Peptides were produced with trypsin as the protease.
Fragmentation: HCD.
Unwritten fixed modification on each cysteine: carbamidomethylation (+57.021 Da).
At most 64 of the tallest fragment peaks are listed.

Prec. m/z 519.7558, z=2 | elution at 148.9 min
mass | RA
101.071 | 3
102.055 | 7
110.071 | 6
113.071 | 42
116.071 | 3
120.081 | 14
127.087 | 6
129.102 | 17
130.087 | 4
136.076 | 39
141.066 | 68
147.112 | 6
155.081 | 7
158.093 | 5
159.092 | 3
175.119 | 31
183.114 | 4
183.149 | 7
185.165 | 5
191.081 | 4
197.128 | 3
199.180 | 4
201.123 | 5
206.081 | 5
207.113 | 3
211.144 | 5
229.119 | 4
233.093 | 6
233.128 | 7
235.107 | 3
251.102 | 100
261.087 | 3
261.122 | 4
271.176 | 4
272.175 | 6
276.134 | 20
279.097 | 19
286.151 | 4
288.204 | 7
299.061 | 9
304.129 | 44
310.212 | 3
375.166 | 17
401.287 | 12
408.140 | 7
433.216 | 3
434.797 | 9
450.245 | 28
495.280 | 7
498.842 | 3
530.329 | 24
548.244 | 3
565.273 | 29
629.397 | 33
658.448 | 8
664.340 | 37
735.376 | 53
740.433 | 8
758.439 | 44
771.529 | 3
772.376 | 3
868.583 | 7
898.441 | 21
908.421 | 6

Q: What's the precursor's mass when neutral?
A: Subtract 1.00728 from the m/z and multiply the result by 2: 1037.497 Da.

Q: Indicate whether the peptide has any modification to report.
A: Yes, it carries carbamylation on the N-terminus.

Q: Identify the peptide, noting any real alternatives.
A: (carb)-PYAVDFQR
Confidence: high

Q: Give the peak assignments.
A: 101.071 -> imm Q, 113.071 -> a1, 120.081 -> imm F, 136.076 -> imm Y, 141.066 -> b1, 158.093 -> y1-NH3, 175.119 -> y1, 207.113 -> YA-CO internal, 235.107 -> YA internal, 276.134 -> a2, 286.151 -> y2-NH3, 304.129 -> b2, 375.166 -> b3, 433.216 -> y3-NH3, 450.245 -> y3, 548.244 -> y4-NH3, 565.273 -> y4, 664.340 -> y5, 735.376 -> y6, 898.441 -> y7